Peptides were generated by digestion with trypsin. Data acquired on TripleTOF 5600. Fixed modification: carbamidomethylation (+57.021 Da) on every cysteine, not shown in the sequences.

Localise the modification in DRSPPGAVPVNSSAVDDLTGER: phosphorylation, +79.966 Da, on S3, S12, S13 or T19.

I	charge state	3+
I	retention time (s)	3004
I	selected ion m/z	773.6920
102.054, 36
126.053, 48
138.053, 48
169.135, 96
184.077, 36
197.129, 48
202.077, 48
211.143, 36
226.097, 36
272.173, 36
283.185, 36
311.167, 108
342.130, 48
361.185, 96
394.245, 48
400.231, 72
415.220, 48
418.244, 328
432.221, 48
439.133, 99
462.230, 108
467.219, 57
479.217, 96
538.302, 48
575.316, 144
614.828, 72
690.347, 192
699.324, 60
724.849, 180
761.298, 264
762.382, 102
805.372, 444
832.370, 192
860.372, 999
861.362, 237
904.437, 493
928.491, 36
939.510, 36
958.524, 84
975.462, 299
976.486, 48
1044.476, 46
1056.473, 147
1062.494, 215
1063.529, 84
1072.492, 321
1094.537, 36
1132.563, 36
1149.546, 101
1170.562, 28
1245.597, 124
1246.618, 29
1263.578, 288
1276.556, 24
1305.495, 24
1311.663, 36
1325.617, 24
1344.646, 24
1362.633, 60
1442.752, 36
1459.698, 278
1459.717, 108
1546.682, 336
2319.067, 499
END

The fragment evidence, b8 at 860.372, y12 at 1263.578 and y14 at 1459.698, agrees with S3 but not with S12. The evidence from b8 at 860.372, y12 at 1263.578 and y14 at 1459.698 fits S3 and not S13. y7 at 805.372, b8 at 860.372 and y8 at 904.437 can be matched with the modification on S3, but not with it on T19. The modified site is S3, giving DRS[+79.9663]PPGAVPVNSSAVDDLTGER.

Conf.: 99%
Marked peaks:
| m/z | ion |
|---|---|
| 860.37 | b8 |
| 2319.07 | precursor |
| 904.44 | y8 |
| 805.37 | y7 |
| 975.46 | y9 |
| 1263.58 | y12 |
| 1459.70 | y14 |
| 761.30 | b7 |
| 1062.49 | y10 |
| 690.35 | y6 |
| 832.37 | a8 |
| 1056.47 | b10 |
| 575.32 | y5 |
| 462.23 | y4 |
| 762.38 | b8-H3PO4 |
| 1149.55 | y11 |
| 439.13 | b3 |
| 169.14 | int. VP-CO |
| 361.19 | y3 |
| 479.22 | b9++ |
| 958.52 | b10-H3PO4 |
| 699.32 | b14-H2O++ |
| 1362.63 | y13 |
| 197.13 | int. VP |
| 1044.48 | y10-H2O |
| 102.05 | E immonium |
| 1246.62 | b13-H3PO4 |
| 1344.65 | y13-H2O |